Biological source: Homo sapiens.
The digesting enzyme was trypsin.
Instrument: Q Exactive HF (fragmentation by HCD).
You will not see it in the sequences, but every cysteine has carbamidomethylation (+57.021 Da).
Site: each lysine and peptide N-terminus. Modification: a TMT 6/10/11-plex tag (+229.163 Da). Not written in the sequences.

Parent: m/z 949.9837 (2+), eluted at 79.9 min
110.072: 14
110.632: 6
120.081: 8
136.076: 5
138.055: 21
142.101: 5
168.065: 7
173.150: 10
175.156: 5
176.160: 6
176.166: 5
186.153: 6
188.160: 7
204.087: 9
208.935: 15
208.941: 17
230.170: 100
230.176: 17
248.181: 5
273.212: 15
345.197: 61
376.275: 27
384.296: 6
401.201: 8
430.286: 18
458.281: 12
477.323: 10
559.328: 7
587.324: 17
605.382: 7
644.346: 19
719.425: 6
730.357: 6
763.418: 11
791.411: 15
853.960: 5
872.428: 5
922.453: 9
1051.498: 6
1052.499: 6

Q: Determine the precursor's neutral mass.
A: A neutral mass of 1897.953 Da follows from (m/z − 1.00728) × 2.

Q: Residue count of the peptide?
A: It contains 12 residues.

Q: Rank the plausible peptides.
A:
1) DIEGFMEENQTK	99%

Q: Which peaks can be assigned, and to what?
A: imm(F) 120.081, intact tag 230.170, b1 345.197, y1 376.275, a2 430.286, b2 458.281, y2 477.323, a3 559.328, b3 587.324, y3 605.382, b4 644.346, y4 719.425, a5 763.418, b5 791.411, b6 922.453, b7 1051.498, b7 M+1 1052.499

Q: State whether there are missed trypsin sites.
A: None.

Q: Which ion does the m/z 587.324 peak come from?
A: m/z 587.324 is assigned as b3, that is, the first 3 residues (DIE), charge 1+.